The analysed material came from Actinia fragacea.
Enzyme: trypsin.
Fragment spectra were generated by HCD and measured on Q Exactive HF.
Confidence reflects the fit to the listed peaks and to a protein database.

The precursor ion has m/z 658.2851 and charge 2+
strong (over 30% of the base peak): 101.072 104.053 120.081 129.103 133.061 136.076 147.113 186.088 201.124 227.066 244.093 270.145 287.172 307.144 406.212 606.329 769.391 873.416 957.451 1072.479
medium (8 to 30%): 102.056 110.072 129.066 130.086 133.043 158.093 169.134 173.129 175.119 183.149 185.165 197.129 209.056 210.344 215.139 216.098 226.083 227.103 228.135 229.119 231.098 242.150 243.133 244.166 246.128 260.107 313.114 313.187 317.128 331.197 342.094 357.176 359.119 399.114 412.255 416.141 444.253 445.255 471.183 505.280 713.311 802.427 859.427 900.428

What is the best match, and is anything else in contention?
DQDGMYTVVC(cam)K (near certain)

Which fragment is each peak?
147.11 y1, 307.14 y2, 406.21 y3, 505.28 y4, 606.33 y5, 769.39 y6, 900.43 y7, 957.45 y8, 1072.48 y9, 244.09 b2, 359.12 b3, 416.14 b4, 129.10 y1-18, 130.09 y1-17, 226.08 b2-18, 227.07 b2-17, 342.09 b3-17, 399.11 b4-17, 216.10 a2, 173.13 internal TV-28, 201.12 internal TV, 260.11 internal VC(cam), 101.07 immonium Q, 104.05 immonium M, 133.04 immonium C(cam), 136.08 immonium Y

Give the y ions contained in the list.
y1, y2, y3, y4, y5, y6, y7, y8 and y9.

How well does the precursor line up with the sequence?
Error in ppm: -2.1 (calculated m/z 658.2865).